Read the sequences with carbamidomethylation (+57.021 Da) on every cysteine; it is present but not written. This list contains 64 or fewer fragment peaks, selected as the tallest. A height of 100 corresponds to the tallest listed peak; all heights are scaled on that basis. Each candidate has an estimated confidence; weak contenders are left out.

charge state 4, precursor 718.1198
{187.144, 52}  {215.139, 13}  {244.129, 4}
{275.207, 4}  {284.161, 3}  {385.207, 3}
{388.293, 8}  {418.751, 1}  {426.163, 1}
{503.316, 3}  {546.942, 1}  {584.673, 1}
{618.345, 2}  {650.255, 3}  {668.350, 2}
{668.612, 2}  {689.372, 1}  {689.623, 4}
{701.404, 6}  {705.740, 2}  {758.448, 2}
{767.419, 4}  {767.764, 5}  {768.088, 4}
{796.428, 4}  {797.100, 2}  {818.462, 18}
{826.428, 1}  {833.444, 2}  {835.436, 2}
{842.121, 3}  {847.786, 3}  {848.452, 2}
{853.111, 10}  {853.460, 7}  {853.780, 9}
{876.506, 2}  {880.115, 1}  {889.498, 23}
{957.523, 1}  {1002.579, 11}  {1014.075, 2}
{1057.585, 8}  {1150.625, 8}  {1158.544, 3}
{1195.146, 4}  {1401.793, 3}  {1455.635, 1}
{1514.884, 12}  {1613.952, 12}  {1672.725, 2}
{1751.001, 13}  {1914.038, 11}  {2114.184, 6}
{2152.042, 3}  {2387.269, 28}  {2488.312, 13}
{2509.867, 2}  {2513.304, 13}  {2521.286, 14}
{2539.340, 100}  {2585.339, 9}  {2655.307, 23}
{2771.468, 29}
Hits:
- TLS(ph)TSGESLYHVLGVDKLATVDDIKK | 0.70
- TLSTS(ph)GESLYHVLGVDKLATVDDIKK | 0.15
- TLST(ph)SGESLYHVLGVDKLATVDDIKK | 0.10
Protein: DnaJ homolog subfamily C member 5 (LOC113076448, A0A6P6N773)
Location: 9-34
Identified fragments, taking the likeliest candidate: a2 (187.144), y22 (2387.269), y24 (2655.307), y8 (889.498), y7 (818.462), y16 (1751.001), b2 (215.139), y23 (2488.312), y14 (1514.884), y15 (1613.952), y9 (1002.579), y17 (1914.038), y19 2+ (1057.585), y21 2+ (1150.625), y3 (388.293), y19 (2114.184), y13 2+ (701.404), y2 (275.207), DK internal (244.129), y21 3+ (767.419), y22 3+ (796.428), b3-H3PO4 (284.161), y13 (1401.793), b4-H3PO4 (385.207), b11-H3PO4 (1158.544), y4 (503.316), y18 2+ (1014.075), y5 (618.345), y17 2+ (957.523)

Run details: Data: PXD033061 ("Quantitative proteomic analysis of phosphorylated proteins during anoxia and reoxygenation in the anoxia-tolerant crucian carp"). This one is from Carassius carassius. Recorded for this sample: material: brain; extract: phosphopeptides (TiO2 enrichment). Enzyme used for proteolysis: trypsin. MS/MS acquired on Q Exactive.